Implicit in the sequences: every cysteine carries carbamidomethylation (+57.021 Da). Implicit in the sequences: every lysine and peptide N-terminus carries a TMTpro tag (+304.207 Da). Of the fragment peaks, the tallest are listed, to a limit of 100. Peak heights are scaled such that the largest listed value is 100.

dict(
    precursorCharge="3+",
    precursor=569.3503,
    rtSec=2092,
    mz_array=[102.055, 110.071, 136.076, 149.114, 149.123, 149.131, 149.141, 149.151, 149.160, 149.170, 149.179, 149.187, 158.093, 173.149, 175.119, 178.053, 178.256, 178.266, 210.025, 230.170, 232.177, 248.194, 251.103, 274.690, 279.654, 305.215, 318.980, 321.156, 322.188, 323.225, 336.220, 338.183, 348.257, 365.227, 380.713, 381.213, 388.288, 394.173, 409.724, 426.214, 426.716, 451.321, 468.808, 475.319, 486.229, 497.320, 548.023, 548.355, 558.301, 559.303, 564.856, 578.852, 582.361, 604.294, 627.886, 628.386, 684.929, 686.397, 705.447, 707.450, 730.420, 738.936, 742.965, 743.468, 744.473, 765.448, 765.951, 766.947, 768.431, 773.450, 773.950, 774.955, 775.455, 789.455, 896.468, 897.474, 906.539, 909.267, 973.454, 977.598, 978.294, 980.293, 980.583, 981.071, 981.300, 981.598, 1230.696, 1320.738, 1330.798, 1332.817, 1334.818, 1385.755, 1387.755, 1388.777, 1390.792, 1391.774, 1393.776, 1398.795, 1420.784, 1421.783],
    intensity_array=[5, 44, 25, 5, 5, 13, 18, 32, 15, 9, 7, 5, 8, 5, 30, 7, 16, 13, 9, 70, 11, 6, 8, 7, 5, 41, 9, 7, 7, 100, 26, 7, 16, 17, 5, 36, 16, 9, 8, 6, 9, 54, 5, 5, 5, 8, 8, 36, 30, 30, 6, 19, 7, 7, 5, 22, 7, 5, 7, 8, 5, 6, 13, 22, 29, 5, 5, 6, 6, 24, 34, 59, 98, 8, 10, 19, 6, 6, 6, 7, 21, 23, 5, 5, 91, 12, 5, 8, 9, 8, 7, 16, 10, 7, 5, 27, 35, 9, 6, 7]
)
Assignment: AKQGYVIYR
Match confidence: 0.90
Next best: none close
Modifications: only the fixed ones
Calculated mass: 1705.0172 Da
Mass error: +6.9 ppm
Share of listed intensity explained: 12%
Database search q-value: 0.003
From protein: Large ribosomal subunit protein eL15 (Rpl15, Q9CZM2)
Residues: 55-63
Stretches of unproven order: A1-Q3
Ion assignments:
mz,ion
305.215,intact tag
175.119,y1
136.076,imm. Y
628.386,b6++
578.852,b5++
348.257,a1
497.320,b4++
158.093,y1-NH3
338.183,y2
684.929,b7++
321.156,y2-NH3
468.808,b3++

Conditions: Source species: Mus musculus. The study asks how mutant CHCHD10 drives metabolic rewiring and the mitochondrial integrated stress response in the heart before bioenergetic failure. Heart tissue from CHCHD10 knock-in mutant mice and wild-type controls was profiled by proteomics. Experimental condition: material: heart. Proteins were subjected to digestion with trypsin. Which instrument and fragmentation? Orbitrap Fusion Lumos and HCD.